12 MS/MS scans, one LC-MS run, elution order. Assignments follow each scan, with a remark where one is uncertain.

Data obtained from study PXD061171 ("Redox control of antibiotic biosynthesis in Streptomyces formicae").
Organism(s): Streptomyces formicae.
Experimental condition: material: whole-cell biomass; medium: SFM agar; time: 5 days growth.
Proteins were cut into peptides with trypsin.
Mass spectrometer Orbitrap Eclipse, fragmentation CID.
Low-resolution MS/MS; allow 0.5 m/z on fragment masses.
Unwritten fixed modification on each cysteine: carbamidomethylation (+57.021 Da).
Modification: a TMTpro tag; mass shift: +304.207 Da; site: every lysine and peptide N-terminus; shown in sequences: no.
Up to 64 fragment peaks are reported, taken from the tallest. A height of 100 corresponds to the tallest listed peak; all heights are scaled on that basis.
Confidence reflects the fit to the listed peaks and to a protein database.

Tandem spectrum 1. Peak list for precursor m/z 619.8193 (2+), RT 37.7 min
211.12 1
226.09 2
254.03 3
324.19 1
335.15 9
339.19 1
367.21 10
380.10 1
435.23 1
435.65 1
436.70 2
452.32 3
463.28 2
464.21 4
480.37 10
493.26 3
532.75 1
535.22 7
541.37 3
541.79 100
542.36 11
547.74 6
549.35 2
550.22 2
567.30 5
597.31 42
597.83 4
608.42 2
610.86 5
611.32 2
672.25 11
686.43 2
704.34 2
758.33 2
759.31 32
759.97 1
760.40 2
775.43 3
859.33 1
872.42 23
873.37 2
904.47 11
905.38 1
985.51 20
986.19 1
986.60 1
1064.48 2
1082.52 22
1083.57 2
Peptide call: no reliable match
Precursor neutral mass: 1237.624 Da

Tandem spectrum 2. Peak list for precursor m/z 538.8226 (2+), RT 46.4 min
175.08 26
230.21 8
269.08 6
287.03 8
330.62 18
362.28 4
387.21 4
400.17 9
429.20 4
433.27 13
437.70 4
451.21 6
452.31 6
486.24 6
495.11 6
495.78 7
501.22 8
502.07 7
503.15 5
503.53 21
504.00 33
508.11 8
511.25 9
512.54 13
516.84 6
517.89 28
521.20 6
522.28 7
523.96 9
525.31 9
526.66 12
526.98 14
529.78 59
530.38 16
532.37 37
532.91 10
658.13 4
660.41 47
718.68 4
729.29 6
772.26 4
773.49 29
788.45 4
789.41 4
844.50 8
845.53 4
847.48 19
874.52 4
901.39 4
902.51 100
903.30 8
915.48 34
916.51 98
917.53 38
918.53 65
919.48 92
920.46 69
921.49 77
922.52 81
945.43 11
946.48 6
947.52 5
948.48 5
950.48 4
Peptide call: GAVQLER [0.75]
Precursor neutral mass: 1075.631 Da
Marked peaks:
175.08 26 y1
230.21 8 ?
269.08 6 ?
287.03 8 ?
330.62 18 ?
362.28 4 b1
387.21 4 ?
400.17 9 y3-NH3
429.20 4 ?
433.27 13 b2
437.70 4 ?
451.21 6 ?
452.31 6 ?
486.24 6 ?
495.11 6 ?
495.78 7 ?
501.22 8 ?
502.07 7 ?
503.15 5 ?
503.53 21 ?
504.00 33 ?
508.11 8 ?
511.25 9 ?
512.54 13 ?
516.84 6 ?
517.89 28 ?
521.20 6 ?
522.28 7 ?
523.96 9 ?
525.31 9 ?
526.66 12 ?
526.98 14 ?
529.78 59 p-H2O^2+
530.38 16 ?
532.37 37 b3
532.91 10 ?
658.13 4 ?
660.41 47 b4
718.68 4 ?
729.29 6 ?
772.26 4 ?
773.49 29 b5
788.45 4 ?
789.41 4 ?
844.50 8 ?
845.53 4 ?
847.48 19 ?
874.52 4 a6
901.39 4 ?
902.51 100 b6
903.30 8 ?
915.48 34 ?
916.51 98 ?
917.53 38 ?
918.53 65 ?
919.48 92 ?
920.46 69 ?
921.49 77 ?
922.52 81 ?
945.43 11 ?
946.48 6 ?
947.52 5 ?
948.48 5 ?
950.48 4 ?

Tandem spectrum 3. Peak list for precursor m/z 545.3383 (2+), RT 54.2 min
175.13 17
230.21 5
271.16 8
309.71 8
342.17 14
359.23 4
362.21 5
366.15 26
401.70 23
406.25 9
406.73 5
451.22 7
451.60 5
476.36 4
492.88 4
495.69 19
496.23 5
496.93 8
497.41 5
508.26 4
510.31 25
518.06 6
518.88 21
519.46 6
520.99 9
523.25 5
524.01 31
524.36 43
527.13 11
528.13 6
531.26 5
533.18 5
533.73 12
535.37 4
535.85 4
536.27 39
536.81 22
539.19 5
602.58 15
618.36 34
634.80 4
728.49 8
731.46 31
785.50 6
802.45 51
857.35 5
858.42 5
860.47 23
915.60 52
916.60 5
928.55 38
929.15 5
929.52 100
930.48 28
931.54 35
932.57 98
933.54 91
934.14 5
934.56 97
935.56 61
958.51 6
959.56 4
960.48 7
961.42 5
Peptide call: GNAALALR [0.80]
Precursor neutral mass: 1088.662 Da
Marked peaks:
175.13 17 y1
230.21 5 ?
271.16 8 y2-NH3
309.71 8 ?
342.17 14 y3-NH3
359.23 4 y3
362.21 5 b1
366.15 26 ?
401.70 23 ?
406.25 9 ?
406.73 5 ?
451.22 7 ?
451.60 5 ?
476.36 4 b2
492.88 4 ?
495.69 19 ?
496.23 5 ?
496.93 8 ?
497.41 5 ?
508.26 4 ?
510.31 25 ?
518.06 6 ?
518.88 21 ?
519.46 6 a3
520.99 9 ?
523.25 5 ?
524.01 31 ?
524.36 43 ?
527.13 11 ?
528.13 6 ?
531.26 5 ?
533.18 5 ?
533.73 12 ?
535.37 4 ?
535.85 4 ?
536.27 39 p-H2O^2+
536.81 22 ?
539.19 5 ?
602.58 15 ?
618.36 34 b4
634.80 4 ?
728.49 8 y7
731.46 31 b5
785.50 6 b6-NH3
802.45 51 b6
857.35 5 ?
858.42 5 ?
860.47 23 ?
915.60 52 b7
916.60 5 b7 13C
928.55 38 ?
929.15 5 ?
929.52 100 ?
930.48 28 ?
931.54 35 ?
932.57 98 ?
933.54 91 ?
934.14 5 ?
934.56 97 ?
935.56 61 ?
958.51 6 ?
959.56 4 ?
960.48 7 ?
961.42 5 ?

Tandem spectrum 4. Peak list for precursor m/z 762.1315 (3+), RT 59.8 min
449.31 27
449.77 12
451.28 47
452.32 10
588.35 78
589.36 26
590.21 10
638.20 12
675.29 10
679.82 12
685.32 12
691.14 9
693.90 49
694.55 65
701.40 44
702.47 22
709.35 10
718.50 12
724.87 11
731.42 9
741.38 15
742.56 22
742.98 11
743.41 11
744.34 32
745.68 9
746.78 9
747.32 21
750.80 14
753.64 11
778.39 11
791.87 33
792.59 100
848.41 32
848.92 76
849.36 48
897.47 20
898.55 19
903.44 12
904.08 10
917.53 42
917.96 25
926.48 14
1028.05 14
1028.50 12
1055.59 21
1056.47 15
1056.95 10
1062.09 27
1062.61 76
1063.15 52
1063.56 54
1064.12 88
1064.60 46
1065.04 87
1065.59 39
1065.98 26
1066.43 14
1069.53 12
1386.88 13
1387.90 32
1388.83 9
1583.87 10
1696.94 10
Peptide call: unassigned
Precursor neutral mass: 2283.373 Da

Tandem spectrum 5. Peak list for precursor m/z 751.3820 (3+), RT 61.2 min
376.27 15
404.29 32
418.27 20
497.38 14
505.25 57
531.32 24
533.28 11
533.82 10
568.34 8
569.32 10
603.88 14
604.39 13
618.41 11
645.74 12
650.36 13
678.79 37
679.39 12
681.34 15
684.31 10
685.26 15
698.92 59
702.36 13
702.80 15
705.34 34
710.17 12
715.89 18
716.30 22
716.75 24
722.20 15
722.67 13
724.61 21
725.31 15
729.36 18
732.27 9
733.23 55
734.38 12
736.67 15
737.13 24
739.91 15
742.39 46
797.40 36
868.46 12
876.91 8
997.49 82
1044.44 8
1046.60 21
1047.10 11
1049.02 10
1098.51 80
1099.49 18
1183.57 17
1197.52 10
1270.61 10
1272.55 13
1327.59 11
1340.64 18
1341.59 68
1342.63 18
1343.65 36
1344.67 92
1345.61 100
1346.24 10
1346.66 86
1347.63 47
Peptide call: none found
Precursor neutral mass: 2251.124 Da

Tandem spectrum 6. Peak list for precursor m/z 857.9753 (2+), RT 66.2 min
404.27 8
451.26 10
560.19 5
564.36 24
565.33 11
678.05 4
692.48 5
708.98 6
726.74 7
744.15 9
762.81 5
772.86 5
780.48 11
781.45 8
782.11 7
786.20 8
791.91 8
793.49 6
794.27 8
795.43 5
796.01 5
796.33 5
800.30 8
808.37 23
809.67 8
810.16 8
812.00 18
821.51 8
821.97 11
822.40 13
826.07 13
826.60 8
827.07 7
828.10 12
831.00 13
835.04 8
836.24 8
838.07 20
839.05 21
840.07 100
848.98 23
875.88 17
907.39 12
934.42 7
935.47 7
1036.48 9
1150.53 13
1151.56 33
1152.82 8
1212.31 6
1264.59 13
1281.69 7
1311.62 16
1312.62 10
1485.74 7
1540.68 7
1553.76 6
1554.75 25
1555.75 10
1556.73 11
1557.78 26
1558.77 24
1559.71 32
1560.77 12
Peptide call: unassigned
Precursor neutral mass: 1713.936 Da

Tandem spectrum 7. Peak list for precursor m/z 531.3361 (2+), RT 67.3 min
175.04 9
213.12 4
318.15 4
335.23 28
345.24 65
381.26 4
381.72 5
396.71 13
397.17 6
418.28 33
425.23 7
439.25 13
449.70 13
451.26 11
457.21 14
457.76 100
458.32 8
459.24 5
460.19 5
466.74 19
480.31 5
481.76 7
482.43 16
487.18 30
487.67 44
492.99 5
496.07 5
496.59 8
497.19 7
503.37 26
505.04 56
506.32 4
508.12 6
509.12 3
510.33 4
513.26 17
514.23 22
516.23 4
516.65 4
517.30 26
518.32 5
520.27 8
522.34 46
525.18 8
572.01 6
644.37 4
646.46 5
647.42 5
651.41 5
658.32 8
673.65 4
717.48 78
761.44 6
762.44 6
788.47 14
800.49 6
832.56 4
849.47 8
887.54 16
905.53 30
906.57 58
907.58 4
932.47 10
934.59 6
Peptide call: LIADAVR [0.45]; alternatively LVEAAVR [0.15]
The fragments do not clearly separate these candidates.
Precursor neutral mass: 1060.658 Da
Marked peaks for the leading candidate:
175.04 9 y1
213.12 4 ?
318.15 4 ?
335.23 28 ?
345.24 65 y3
381.26 4 ?
381.72 5 ?
396.71 13 ?
397.17 6 ?
418.28 33 b1
425.23 7 ?
439.25 13 ?
449.70 13 ?
451.26 11 ?
457.21 14 ?
457.76 100 ?
458.32 8 ?
459.24 5 ?
460.19 5 ?
466.74 19 ?
480.31 5 ?
481.76 7 ?
482.43 16 ?
487.18 30 ?
487.67 44 ?
492.99 5 ?
496.07 5 ?
496.59 8 ?
497.19 7 ?
503.37 26 a2
505.04 56 ?
506.32 4 ?
508.12 6 ?
509.12 3 ?
510.33 4 ?
513.26 17 b2-H2O or y5-H2O
514.23 22 y5-NH3
516.23 4 ?
516.65 4 ?
517.30 26 ?
518.32 5 ?
520.27 8 ?
522.34 46 p-H2O^2+
525.18 8 ?
572.01 6 ?
644.37 4 y6
646.46 5 ?
647.42 5 ?
651.41 5 ?
658.32 8 ?
673.65 4 ?
717.48 78 b4
761.44 6 ?
762.44 6 ?
788.47 14 b5
800.49 6 ?
832.56 4 ?
849.47 8 ?
887.54 16 b6
905.53 30 ?
906.57 58 ?
907.58 4 ?
932.47 10 ?
934.59 6 ?

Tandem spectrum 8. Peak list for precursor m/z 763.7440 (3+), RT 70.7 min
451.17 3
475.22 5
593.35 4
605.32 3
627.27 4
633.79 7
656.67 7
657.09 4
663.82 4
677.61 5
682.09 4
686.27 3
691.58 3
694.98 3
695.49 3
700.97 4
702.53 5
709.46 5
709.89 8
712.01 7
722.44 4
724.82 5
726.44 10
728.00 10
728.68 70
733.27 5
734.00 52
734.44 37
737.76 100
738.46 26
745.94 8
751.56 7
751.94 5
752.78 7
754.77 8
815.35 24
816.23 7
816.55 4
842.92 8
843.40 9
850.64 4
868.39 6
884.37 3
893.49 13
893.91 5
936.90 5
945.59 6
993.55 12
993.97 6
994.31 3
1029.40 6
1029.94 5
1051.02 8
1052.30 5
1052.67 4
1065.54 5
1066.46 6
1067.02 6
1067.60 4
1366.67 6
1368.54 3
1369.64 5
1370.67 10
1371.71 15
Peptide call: no reliable match
Precursor neutral mass: 2288.210 Da

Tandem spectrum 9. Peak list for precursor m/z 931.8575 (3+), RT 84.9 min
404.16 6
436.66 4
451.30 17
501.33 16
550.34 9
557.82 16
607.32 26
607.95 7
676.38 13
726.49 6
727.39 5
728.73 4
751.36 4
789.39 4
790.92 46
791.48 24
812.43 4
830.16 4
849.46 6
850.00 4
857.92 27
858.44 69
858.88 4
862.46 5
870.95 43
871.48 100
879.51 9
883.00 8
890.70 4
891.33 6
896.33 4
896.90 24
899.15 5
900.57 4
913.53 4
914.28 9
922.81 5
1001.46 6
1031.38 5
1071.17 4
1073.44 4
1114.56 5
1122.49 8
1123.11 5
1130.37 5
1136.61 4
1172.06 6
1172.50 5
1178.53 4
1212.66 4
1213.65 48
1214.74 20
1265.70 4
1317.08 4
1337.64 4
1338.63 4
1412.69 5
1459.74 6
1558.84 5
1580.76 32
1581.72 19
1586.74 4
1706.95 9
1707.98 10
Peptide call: GLSNPVEIVPPTDEASAYVVK [0.90]
Elemental formula: C114[13C]14H207N25[15N]4O39
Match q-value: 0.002
Precursor neutral mass: 2792.551 Da
Marked peaks:
404.16 6 ?
436.66 4 ?
451.30 17 y1
501.33 16 b7^2+
550.34 9 y2
557.82 16 b8^2+
607.32 26 b9^2+
607.95 7 ?
676.38 13 b4
726.49 6 ?
727.39 5 ?
728.73 4 ?
751.36 4 ?
789.39 4 ?
790.92 46 y12^2+
791.48 24 ?
812.43 4 ?
830.16 4 ?
849.46 6 ?
850.00 4 ?
857.92 27 ?
858.44 69 ?
858.88 4 ?
862.46 5 ?
870.95 43 ?
871.48 100 ?
879.51 9 ?
883.00 8 ?
890.70 4 ?
891.33 6 ?
896.33 4 ?
896.90 24 y14^2+
899.15 5 ?
900.57 4 ?
913.53 4 ?
914.28 9 ?
922.81 5 ?
1001.46 6 b7
1031.38 5 ?
1071.17 4 ?
1073.44 4 ?
1114.56 5 b8
1122.49 8 b19^2+
1123.11 5 ?
1130.37 5 ?
1136.61 4 ?
1172.06 6 b20^2+
1172.50 5 ?
1178.53 4 ?
1212.66 4 ?
1213.65 48 b9
1214.74 20 b9 13C
1265.70 4 ?
1317.08 4 ?
1337.64 4 ?
1338.63 4 ?
1412.69 5 ?
1459.74 6 ?
1558.84 5 ?
1580.76 32 y12
1581.72 19 y12 13C
1586.74 4 ?
1706.95 9 ?
1707.98 10 ?

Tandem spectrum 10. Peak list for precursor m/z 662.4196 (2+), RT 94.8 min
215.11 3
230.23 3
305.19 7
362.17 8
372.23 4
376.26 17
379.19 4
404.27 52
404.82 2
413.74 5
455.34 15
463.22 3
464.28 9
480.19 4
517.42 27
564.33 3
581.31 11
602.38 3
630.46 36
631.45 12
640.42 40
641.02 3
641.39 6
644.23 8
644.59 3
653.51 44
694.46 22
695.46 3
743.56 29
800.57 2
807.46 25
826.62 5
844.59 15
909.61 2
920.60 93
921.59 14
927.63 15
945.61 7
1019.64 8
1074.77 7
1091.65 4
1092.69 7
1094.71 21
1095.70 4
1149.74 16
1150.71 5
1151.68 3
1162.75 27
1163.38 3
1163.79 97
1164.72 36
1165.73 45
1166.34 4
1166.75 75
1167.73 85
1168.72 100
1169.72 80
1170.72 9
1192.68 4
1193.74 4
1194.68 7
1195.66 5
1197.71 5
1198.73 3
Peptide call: VLILTTFGR [0.90]
Elemental formula: C56[13C]7H107N13[15N]2O15
Precursor neutral mass: 1322.825 Da
Marked peaks:
215.11 3 y2-NH3
230.23 3 ?
305.19 7 ?
362.17 8 y3-NH3
372.23 4 ?
376.26 17 a1
379.19 4 y3
404.27 52 b1
404.82 2 ?
413.74 5 ?
455.34 15 ?
463.22 3 y4-NH3
464.28 9 ?
480.19 4 y4
517.42 27 b2
564.33 3 y5-NH3
581.31 11 y5
602.38 3 a3
630.46 36 b3
631.45 12 b3 13C
640.42 40 ?
641.02 3 ?
641.39 6 ?
644.23 8 ?
644.59 3 ?
653.51 44 p-H2O^2+
694.46 22 y6
695.46 3 y6 13C
743.56 29 b4
800.57 2 ?
807.46 25 y7
826.62 5 b5-H2O
844.59 15 b5
909.61 2 ?
920.60 93 y8
921.59 14 y8 13C
927.63 15 b6-H2O
945.61 7 b6
1019.64 8 ?
1074.77 7 b7-H2O
1091.65 4 ?
1092.69 7 b7
1094.71 21 ?
1095.70 4 ?
1149.74 16 b8
1150.71 5 b8 13C
1151.68 3 ?
1162.75 27 ?
1163.38 3 ?
1163.79 97 ?
1164.72 36 ?
1165.73 45 ?
1166.34 4 ?
1166.75 75 ?
1167.73 85 ?
1168.72 100 ?
1169.72 80 ?
1170.72 9 ?
1192.68 4 ?
1193.74 4 ?
1194.68 7 ?
1195.66 5 ?
1197.71 5 ?
1198.73 3 ?

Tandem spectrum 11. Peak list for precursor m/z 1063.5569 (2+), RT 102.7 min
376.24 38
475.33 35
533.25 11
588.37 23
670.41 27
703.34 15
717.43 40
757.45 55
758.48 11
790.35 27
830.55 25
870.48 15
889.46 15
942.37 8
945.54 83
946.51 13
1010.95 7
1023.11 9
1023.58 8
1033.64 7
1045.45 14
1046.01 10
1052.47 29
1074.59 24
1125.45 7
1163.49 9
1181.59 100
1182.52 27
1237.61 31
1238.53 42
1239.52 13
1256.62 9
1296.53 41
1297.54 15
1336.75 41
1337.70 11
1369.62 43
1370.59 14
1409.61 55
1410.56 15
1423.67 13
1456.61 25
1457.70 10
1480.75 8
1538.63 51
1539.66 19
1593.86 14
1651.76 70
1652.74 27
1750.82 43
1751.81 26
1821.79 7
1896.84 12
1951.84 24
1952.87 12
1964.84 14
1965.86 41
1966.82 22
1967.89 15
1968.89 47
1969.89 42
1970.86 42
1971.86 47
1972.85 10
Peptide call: AVLEIDEYVSGLGWDR [0.90]
Elemental formula: C90[13C]7H149N21[15N]2O30
Precursor neutral mass: 2125.099 Da
Marked peaks:
376.24 38 b1
475.33 35 b2
533.25 11 y4
588.37 23 b3
670.41 27 ?
703.34 15 y6
717.43 40 b4
757.45 55 ?
758.48 11 ?
790.35 27 y7
830.55 25 b5
870.48 15 ?
889.46 15 y8
942.37 8 ?
945.54 83 b6
946.51 13 b6 13C
1010.95 7 ?
1023.11 9 ?
1023.58 8 ?
1033.64 7 ?
1045.45 14 ?
1046.01 10 ?
1052.47 29 y9
1074.59 24 b7
1125.45 7 ?
1163.49 9 y10-H2O
1181.59 100 y10
1182.52 27 y10 13C
1237.61 31 b8
1238.53 42 ?
1239.52 13 ?
1256.62 9 ?
1296.53 41 y11
1297.54 15 y11 13C
1336.75 41 b9
1337.70 11 b9 13C
1369.62 43 ?
1370.59 14 ?
1409.61 55 y12
1410.56 15 y12 13C
1423.67 13 b10
1456.61 25 ?
1457.70 10 ?
1480.75 8 b11
1538.63 51 y13
1539.66 19 y13 13C
1593.86 14 b12
1651.76 70 y14
1652.74 27 y14 13C
1750.82 43 y15
1751.81 26 y15 13C
1821.79 7 ?
1896.84 12 ?
1951.84 24 b15
1952.87 12 b15 13C
1964.84 14 ?
1965.86 41 ?
1966.82 22 ?
1967.89 15 ?
1968.89 47 ?
1969.89 42 ?
1970.86 42 ?
1971.86 47 ?
1972.85 10 ?

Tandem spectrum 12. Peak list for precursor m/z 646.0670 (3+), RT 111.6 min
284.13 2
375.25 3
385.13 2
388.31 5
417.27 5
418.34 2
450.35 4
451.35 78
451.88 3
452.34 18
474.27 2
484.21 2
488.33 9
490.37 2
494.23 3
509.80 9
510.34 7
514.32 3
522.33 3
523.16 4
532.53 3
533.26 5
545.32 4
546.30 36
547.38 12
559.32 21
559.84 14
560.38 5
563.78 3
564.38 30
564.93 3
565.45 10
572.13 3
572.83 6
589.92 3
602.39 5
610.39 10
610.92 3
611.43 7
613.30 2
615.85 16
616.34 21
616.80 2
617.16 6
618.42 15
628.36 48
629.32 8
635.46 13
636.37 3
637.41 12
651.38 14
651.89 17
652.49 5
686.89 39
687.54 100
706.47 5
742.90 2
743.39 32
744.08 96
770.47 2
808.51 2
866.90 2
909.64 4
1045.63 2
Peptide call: TPDMVVAVLAALK [0.85]
Elemental formula: C76[13C]14H156N16[15N]4O23S
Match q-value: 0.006
Precursor neutral mass: 1935.179 Da
Marked peaks:
284.13 2 ?
375.25 3 ?
385.13 2 ?
388.31 5 ?
417.27 5 ?
418.34 2 ?
450.35 4 ?
451.35 78 y1
451.88 3 ?
452.34 18 ?
474.27 2 ?
484.21 2 ?
488.33 9 ?
490.37 2 ?
494.23 3 ?
509.80 9 b7^2+
510.34 7 ?
514.32 3 ?
522.33 3 ?
523.16 4 ?
532.53 3 ?
533.26 5 ?
545.32 4 ?
546.30 36 y2-H2O
547.38 12 y2-H2O 13C
559.32 21 b8^2+
559.84 14 ?
560.38 5 ?
563.78 3 ?
564.38 30 y2
564.93 3 ?
565.45 10 ?
572.13 3 ?
572.83 6 ?
589.92 3 ?
602.39 5 ?
610.39 10 ?
610.92 3 ?
611.43 7 ?
613.30 2 ?
615.85 16 ?
616.34 21 b9^2+
616.80 2 ?
617.16 6 ?
618.42 15 b3 or y3-NH3
628.36 48 ?
629.32 8 ?
635.46 13 y3
636.37 3 y3 13C
637.41 12 ?
651.38 14 b10^2+
651.89 17 ?
652.49 5 ?
686.89 39 b11^2+
687.54 100 ?
706.47 5 y4
742.90 2 ?
743.39 32 b12^2+
744.08 96 ?
770.47 2 ?
808.51 2 ?
866.90 2 ?
909.64 4 ?
1045.63 2 ?